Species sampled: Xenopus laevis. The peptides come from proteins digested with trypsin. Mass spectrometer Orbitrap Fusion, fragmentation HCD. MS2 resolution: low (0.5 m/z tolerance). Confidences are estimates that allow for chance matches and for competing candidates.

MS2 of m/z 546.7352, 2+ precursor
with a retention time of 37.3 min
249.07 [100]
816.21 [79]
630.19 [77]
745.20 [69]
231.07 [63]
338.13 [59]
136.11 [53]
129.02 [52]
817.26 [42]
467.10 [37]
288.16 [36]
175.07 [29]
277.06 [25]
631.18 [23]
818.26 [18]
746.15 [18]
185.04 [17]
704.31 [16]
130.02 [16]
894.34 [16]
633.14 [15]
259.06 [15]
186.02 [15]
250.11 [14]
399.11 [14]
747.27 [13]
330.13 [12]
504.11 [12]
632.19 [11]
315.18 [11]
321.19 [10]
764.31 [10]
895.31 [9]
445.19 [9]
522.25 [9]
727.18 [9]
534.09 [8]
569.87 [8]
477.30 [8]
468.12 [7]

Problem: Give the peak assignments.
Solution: {"136.11": "immonium Y", "175.07": "y1", "249.07": "a2", "259.06": "b2-H2O", "277.06": "b2", "330.13": "b3-H2O", "338.13": "y2", "467.10": "y3", "468.12": "y3 iso1", "630.19": "y4", "631.18": "y4 iso1", "727.18": "y5-H2O or a6", "745.20": "y5", "746.15": "y5 iso1", "816.21": "y6", "817.26": "y6 iso1"}

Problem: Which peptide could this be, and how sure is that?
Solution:
  EFADYEYR (confidence 0.99)

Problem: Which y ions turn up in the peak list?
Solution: y1, y2, y3, y4, y5 and y6.

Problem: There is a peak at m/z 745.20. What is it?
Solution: You are looking at y5 at m/z 745.20, which corresponds to the last 5 residues (DYEYR), charge 1+.